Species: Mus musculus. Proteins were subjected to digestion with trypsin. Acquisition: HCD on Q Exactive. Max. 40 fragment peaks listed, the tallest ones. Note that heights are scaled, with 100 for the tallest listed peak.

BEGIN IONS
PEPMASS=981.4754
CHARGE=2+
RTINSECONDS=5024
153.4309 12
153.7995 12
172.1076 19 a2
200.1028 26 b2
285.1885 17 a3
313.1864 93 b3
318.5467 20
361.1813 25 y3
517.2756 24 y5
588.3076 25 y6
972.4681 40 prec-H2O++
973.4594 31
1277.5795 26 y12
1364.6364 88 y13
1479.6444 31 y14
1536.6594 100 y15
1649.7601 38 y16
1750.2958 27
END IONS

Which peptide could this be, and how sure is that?
* QALLGDSSSQSWNAGVADR (high, 99%)

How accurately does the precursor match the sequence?
Calculated m/z: 981.4692; error: +6.3 ppm.

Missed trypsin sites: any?
Missed sites: 0.